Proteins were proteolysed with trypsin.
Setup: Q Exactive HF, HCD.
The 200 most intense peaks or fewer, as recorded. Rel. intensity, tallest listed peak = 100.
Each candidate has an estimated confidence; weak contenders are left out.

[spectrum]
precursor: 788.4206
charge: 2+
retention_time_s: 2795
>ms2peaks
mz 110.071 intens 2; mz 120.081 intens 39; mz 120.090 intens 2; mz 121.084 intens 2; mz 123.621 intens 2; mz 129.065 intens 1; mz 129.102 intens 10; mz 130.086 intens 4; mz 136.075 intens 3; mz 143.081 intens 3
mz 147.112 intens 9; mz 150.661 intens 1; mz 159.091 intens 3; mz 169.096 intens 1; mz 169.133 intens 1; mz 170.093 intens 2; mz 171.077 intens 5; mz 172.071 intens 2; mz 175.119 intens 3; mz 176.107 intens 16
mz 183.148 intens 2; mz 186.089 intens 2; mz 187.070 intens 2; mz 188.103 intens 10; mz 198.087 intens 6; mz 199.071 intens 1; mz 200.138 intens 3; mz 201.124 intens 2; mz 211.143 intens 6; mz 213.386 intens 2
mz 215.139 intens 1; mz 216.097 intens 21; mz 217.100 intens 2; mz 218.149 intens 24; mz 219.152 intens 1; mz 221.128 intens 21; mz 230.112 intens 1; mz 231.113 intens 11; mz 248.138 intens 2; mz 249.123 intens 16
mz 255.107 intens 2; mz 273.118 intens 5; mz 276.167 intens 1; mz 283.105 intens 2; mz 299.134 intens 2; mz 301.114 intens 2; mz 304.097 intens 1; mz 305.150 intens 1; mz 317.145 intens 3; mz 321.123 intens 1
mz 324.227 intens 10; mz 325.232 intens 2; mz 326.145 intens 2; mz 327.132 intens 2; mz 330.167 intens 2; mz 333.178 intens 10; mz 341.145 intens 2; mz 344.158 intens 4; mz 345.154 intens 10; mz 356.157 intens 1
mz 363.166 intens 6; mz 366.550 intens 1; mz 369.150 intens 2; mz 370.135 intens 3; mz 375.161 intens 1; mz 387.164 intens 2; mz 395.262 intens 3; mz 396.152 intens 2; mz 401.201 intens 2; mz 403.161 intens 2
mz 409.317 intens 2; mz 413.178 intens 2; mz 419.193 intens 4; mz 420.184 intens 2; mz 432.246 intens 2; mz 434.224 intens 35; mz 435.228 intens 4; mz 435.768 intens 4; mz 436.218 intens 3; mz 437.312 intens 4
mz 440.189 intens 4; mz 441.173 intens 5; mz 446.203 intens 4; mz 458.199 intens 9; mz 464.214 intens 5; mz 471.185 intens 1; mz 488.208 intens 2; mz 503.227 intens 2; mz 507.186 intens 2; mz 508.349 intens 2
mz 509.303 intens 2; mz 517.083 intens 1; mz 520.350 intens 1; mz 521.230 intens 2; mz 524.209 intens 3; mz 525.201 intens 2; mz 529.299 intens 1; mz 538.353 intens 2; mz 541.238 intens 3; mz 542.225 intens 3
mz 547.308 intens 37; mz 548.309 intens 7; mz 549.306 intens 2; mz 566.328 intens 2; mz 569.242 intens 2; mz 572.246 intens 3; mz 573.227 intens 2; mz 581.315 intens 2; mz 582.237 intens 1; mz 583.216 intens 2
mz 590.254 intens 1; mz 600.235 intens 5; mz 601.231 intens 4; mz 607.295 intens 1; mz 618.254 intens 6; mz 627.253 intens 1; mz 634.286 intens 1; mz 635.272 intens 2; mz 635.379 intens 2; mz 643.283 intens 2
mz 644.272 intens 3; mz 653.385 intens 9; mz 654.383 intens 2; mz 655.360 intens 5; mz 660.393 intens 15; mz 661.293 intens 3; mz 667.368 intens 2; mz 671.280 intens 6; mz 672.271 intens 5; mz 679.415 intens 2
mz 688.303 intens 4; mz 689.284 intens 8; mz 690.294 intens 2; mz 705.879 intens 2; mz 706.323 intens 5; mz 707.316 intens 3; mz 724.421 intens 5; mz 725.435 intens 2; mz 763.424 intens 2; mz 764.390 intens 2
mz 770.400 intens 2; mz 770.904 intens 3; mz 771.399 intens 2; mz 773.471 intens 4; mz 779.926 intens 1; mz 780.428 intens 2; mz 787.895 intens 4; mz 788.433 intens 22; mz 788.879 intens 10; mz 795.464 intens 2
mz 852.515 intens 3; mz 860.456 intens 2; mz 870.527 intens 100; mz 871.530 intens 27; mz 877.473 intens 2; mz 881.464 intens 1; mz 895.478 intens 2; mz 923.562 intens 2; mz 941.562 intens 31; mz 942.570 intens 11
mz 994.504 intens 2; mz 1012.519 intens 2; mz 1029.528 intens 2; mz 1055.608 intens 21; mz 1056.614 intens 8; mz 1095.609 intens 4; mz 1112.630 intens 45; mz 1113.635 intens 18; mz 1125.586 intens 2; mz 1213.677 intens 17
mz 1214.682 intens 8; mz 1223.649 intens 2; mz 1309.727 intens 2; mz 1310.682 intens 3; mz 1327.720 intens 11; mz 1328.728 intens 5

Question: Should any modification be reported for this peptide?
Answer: No modifications to list.

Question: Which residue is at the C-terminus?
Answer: K (lysine).

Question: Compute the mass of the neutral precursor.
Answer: By the relation M = (m/z − 1.00728) × 2, M is 1574.827 Da.

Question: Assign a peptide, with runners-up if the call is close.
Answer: FTNTGNAPLIITDAK
Estimated probability: 99%
Alternative assignments: none

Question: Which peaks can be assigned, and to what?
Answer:
* 147.112 = y1
* 218.149 = y2
* 333.178 = y3
* 434.224 = y4
* 547.308 = y5
* 660.393 = y6
* 773.471 = y7
* 870.527 = y8
* 435.768 = y8^2
* 941.562 = y9
* 1055.608 = y10
* 1112.630 = y11
* 1213.677 = y12
* 1327.720 = y13
* 249.123 = b2
* 363.166 = b3
* 464.214 = b4
* 521.230 = b5
* 635.272 = b6
* 1029.528 = b10
* 129.102 = y1-H2O
* 130.086 = y1-NH3
* 200.138 = y2-H2O
* 201.124 = y2-NH3
* 529.299 = y5-H2O
* 852.515 = y8-H2O
* 923.562 = y9-H2O
* 1095.609 = y11-NH3
* 1310.682 = y13-NH3
* 655.360 = y13-H2O^2
* 705.879 = y14-H2O^2
* 231.113 = b2-H2O
* 345.154 = b3-H2O
* 446.203 = b4-H2O
* 503.227 = b5-H2O
* 618.254 = b6-NH3
* 688.303 = b7-H2O
* 689.284 = b7-NH3
* 1125.586 = b11-NH3
* 221.128 = a2
* 436.218 = a4
* 169.096 = int AP
* 172.071 = int GN
* 183.148 = int PL-CO
* 186.089 = int NA
* 187.070 = int DA
* 188.103 = int TN-CO
* 198.087 = int TN-H2O
* 211.143 = int PL
* 215.139 = int IT
* 216.097 = int TN
* 255.107 = int NTG-H2O
* 273.118 = int NTG
* 299.134 = int TNT-H2O
* 317.145 = int TNT
* 324.227 = int PLI
* 330.167 = int ITD
* 344.158 = int TGNA
* 387.164 = int NTGN
* 395.262 = int APLI
* 401.201 = int ITDA
* 437.312 = int PLII
* 653.385 = int PLIITD
* 120.081 = imm F
* 121.084 = imm F M+1
* 217.100 = int TN M+1
* 219.152 = y2 M+1
* 325.232 = int PLI M+1
* 435.228 = y4 M+1
* 548.309 = y5 M+1
* 654.383 = int PLIITD M+1
* 871.530 = y8 M+1
* 942.570 = y9 M+1
* 1056.614 = y10 M+1
* 1113.635 = y11 M+1
* 1214.682 = y12 M+1
* 1328.728 = y13 M+1